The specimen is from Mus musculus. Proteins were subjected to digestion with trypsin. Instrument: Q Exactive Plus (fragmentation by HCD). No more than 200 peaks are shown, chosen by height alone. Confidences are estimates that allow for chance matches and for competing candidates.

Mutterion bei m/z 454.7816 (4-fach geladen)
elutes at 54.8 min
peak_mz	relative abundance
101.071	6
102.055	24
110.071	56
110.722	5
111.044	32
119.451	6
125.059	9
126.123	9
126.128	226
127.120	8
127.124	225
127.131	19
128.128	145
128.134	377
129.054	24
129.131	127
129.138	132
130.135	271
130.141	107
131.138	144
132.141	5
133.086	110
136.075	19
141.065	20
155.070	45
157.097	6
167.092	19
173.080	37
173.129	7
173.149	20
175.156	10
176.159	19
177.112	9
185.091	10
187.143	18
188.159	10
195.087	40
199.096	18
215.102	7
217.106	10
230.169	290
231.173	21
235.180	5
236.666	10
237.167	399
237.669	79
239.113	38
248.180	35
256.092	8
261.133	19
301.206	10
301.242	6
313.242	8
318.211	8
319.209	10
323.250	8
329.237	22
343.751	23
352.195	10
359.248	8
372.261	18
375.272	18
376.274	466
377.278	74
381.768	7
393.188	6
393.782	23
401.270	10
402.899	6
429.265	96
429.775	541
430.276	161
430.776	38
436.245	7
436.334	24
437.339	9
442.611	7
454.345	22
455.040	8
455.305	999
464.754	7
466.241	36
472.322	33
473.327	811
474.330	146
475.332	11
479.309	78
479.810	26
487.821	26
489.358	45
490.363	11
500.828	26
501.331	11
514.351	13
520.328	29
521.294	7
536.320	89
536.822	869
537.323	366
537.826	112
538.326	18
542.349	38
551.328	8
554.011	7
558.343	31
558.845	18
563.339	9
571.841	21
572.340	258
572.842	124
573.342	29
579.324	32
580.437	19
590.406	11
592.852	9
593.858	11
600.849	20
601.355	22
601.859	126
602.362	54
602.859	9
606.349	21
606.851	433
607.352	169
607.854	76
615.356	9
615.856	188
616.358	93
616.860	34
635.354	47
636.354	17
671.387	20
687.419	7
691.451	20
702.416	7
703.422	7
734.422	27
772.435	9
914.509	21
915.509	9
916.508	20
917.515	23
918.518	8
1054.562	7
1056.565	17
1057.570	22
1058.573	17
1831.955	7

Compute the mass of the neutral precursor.
M = (m/z − 1.00728) × 4 = 1815.097 Da.

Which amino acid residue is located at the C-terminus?
Lysine, K.

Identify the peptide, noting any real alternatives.
(+229.16)-VK(+229.16)GDVDASLPK(+229.16)
Probability: 99%

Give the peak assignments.
376.27 y1 +K(+229.16), 473.33 y2 +P, 237.17 y2++, 329.24 b1 +(+229.16)-V, 343.75 b2++ +K(+229.16), 372.26 b3++ +G, 429.78 b4++ +D, 479.31 b5++ +V, 536.82 b6++ +D, 572.34 b7++ +A, 615.86 b8++ +S, 359.25 y1-NH3, 1056.57 y8-NH3, 563.34 b7-H2O++, 606.85 b8-H2O++, 301.24 a1, 215.10 internal DV, 230.17 cleaved tag, 126.12 reporter, 126.13 reporter, 127.12 reporter, 127.12 reporter, 127.13 reporter, 128.13 reporter, 128.13 reporter, 129.13 reporter, 129.14 reporter, 130.14 reporter, 130.14 reporter, 131.14 reporter, 132.14 reporter M+1, 231.17 cleaved tag M+1, 237.67 y2++ M+1, 377.28 y1 M+1, 430.28 b4++ M+1, 430.78 b4++ M+2, 474.33 y2 M+1, 475.33 y2 M+2, 479.81 b5++ M+1, 537.32 b6++ M+1, 537.83 b6++ M+2, 538.33 b6++ M+3, 572.84 b7++ M+1, 573.34 b7++ M+2, 607.35 b8-H2O++ M+1, 607.85 b8-H2O++ M+2, 616.36 b8++ M+1, 616.86 b8++ M+2, 1057.57 y8-NH3 M+1, 1058.57 y8-NH3 M+2

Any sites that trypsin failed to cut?
The enzyme failed to cut after K2, giving a count of 1.

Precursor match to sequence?
The expected m/z is 454.7841, making the error -5.6 ppm.

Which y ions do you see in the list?
y1 and y2.

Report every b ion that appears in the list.
b1, b2, b3, b4, b5, b6, b7 and b8.